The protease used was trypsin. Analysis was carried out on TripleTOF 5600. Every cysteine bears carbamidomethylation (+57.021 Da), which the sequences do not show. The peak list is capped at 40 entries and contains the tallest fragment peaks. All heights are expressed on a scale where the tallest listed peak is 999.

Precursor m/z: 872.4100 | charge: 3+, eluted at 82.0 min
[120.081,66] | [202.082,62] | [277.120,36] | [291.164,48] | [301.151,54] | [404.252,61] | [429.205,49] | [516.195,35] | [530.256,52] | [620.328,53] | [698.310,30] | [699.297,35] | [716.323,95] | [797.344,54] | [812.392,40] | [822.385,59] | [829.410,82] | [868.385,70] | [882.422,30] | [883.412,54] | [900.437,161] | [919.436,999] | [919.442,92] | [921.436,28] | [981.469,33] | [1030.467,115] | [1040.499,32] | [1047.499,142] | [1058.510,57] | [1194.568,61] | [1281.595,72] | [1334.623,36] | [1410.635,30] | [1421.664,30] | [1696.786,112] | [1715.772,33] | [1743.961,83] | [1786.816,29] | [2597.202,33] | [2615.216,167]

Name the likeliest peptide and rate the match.
SNVQTGEIAGTFESFQPSDTDLGSK
Conf.: 0.99

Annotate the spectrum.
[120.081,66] imm. F | [202.082,62] b2 | [277.120,36] int FE | [291.164,48] y3 | [301.151,54] b3 | [404.252,61] y4 | [429.205,49] b4 | [516.195,35] int PSDTD | [530.256,52] b5 | [620.328,53] y6 | [698.310,30] b7-H2O | [699.297,35] b7-NH3 | [716.323,95] b7 | [797.344,54] ? | [812.392,40] b8-NH3 | [822.385,59] y8 | [829.410,82] b8 | [868.385,70] ? | [882.422,30] b9-H2O | [883.412,54] b9-NH3 | [900.437,161] b9 | [919.436,999] y9 | [919.442,92] ? | [921.436,28] ? | [981.469,33] ? | [1030.467,115] y10-NH3 | [1040.499,32] b11-H2O | [1047.499,142] y10 | [1058.510,57] b11 | [1194.568,61] y11 | [1281.595,72] y12 | [1334.623,36] b13 | [1410.635,30] y13 | [1421.664,30] b14 | [1696.786,112] b16 | [1715.772,33] y16 | [1743.961,83] ? | [1786.816,29] y17 | [2597.202,33] ? | [2615.216,167] prec

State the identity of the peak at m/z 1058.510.
The identity of the m/z 1058.510 peak is b11: the first 11 residues (SNVQTGEIAGT), charge 1+.

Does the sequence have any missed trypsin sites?
Missed sites: 0.